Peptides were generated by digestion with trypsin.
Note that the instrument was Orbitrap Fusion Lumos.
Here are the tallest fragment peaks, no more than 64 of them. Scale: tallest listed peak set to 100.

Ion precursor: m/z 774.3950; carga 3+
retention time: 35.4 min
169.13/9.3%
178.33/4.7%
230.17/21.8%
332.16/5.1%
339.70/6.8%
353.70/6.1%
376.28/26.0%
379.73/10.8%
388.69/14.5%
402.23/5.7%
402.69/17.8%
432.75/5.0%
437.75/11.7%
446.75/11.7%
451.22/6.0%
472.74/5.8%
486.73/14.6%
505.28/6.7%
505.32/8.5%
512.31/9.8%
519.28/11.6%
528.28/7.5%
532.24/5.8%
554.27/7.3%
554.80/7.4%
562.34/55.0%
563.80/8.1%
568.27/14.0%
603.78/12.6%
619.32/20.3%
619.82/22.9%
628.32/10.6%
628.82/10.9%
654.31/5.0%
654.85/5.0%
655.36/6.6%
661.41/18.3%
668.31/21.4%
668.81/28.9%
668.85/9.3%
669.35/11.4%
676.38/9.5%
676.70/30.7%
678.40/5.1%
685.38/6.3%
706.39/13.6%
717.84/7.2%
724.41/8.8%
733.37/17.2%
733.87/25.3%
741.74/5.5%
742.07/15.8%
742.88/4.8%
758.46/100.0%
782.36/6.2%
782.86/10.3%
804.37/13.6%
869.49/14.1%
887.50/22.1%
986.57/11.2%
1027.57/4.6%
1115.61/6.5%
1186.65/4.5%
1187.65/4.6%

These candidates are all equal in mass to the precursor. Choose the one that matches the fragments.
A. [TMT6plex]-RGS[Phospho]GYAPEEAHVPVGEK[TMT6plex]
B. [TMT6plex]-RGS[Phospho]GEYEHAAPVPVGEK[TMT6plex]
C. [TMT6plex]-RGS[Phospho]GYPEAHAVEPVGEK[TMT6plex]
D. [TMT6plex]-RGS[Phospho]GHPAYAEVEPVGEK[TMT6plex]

[TMT6plex]-RGS[Phospho]GHPAYAEVEPVGEK[TMT6plex], candidate D. The b and y ions that match come to 8 for A, 7 for B, 11 for C and 19 for D.

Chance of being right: 0.99
Interpreted peaks: 376.28 y1 +K[TMT6plex], 505.32 y2 +E, 562.34 y3 +G, 661.41 y4 +V, 758.46 y5 +P, 379.73 y5++, 887.50 y6 +E, 986.57 y7 +V, 1115.61 y8 +E, 1186.65 y9 +A, 804.37 b5, 402.69 b5++, 451.22 b6++ +P, 486.73 b7++ +A, 568.27 b8++ +Y, 603.78 b9++ +A, 668.31 b10++ +E, 717.84 b11++ +V, 782.36 b12++ +E, 869.49 y6-H2O, 512.31 b3-H3PO4, 706.39 b5-H3PO4, 353.70 b5-H3PO4++, 402.23 b6-H3PO4++, 437.75 b7-H3PO4++, 519.28 b8-H3PO4++, 554.80 b9-H3PO4++, 619.32 b10-H3PO4++, 668.85 b11-H3PO4++, 733.37 b12-H3PO4++, 741.74 parent-H3PO4+++, 332.16 int PAY, 532.24 int PAYAE, 230.17 tag ion, 619.82 b10-H3PO4++ isotope, 668.81 b10++ isotope, 669.35 b11-H3PO4++ isotope, 733.87 b12-H3PO4++ isotope, 782.86 b12++ isotope, 1187.65 y9 isotope